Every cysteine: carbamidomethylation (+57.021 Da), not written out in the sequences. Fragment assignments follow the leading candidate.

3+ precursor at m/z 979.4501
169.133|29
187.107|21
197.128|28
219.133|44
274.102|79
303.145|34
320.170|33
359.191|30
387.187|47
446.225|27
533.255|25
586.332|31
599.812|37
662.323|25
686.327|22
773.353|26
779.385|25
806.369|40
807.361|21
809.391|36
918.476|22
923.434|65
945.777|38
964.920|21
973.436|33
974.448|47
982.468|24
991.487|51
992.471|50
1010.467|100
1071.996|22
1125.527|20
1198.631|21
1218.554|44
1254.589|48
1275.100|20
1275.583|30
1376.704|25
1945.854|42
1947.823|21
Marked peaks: 219.133 [y2 +SL]; 991.487 [y9]; 320.170 [b2 +YR]; 662.323 [b6]; 809.391 [b7 +F]; 923.434 [b8 +N]; 1010.467 [b9 +S]; 1254.589 [b11 +PF]; 1945.854 [b18]; 974.448 [y9-NH3]; 303.145 [b2-NH3]; 964.920 [b18-NH3++]; 982.468 [a9]; 169.133 [internal PV-CO]; 197.128 [internal PV]; 686.327 [internal PVFNNN]
Peptide call: YRPSSAFNSPFCTTNSGAPVFNNNSSL - 0.90
Modified residues: only the fixed ones
Chemical formula: C127H186N36O43S
Intensity explained: 46%
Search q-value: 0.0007
Termini: one end was not made by the enzyme
Order not shown by the fragments: Y1-R2, P3-A6, P10-F11, C12-A18, P19-S25, S26-L27

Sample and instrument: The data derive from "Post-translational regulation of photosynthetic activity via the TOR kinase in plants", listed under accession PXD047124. The sample derives from Nicotiana benthamiana. The study asks how TOR kinase regulates the chloroplast ppGpp synthase RSH3. Proteomic runs in Nicotiana benthamiana leaves test proximity labelling of proteins by TurboID-LST8 against a TurboID-YFP control (with or without co-expressed RSH3-GFP, 30 min or 2 h biotin). They also map phosphosites on immunoprecipitated RSH3 N-terminal region-GFP after TOR inhibition with AZD-8055 or a mock control. Sample details: material: leaf; treatment: vehicle (DMSO). Proteolysis was carried out with trypsin. MS instrument: Q Exactive | fragmentation: HCD.